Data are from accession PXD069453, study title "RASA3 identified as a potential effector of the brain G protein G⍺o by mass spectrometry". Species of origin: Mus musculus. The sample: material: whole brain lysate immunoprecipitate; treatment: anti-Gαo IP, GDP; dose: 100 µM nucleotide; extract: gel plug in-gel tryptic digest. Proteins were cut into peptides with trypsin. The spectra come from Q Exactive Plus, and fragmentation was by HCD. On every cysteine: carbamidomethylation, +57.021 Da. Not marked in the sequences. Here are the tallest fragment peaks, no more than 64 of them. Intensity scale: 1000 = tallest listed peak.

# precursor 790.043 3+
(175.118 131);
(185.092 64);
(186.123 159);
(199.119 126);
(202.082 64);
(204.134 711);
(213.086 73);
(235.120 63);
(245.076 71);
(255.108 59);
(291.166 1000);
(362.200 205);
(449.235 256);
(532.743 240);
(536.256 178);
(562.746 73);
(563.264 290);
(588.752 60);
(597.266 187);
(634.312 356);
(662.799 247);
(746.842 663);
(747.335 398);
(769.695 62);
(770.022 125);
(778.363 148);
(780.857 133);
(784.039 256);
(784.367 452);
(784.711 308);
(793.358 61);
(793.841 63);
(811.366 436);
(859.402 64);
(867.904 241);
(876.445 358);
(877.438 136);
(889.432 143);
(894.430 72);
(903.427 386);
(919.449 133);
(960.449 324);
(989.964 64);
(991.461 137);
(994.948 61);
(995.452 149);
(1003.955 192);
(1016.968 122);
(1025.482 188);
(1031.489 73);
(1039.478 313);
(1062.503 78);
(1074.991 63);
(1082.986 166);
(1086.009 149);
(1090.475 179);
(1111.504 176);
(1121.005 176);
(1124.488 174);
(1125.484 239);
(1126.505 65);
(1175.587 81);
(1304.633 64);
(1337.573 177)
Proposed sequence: (ac)-RHAEQERDELADEIANSASGK (about even, 55%); alternatively something else (about even, 45%)
Annotation: 291.166 [y3], 204.134 [y2], 746.842 [b12(2+)], 784.367 [p-NH3(3+)], 811.366 [b13(2+)], 903.427 [b15(2+)], 876.445 [y9], 634.312 [y7], 960.449 [b16(2+)], 1039.478 [b18(2+)], 449.235 [y5], 784.039 [p-H2O(3+)], 867.904 [b14(2+)], 532.743 [b8(2+)], 362.200 [y4], 1003.955 [b17(2+)], 597.266 [b9(2+)], 536.256 [b4], 1111.504 [b20(2+)], 1082.986 [b19(2+)], 186.123 [y2-H2O], 995.452 [b17-NH3(2+)], 991.461 [y10], 199.119 [b1], 1016.968 [y19(2+)], 1175.587 [y12], 1062.503 [y11], 245.076 [int DE], 859.402 [y9-NH3], 1304.633 [y13], 202.082 [int NS], 994.948 [b17-H2O(2+)], 793.358 [b6], 588.752 [b9-NH3(2+)]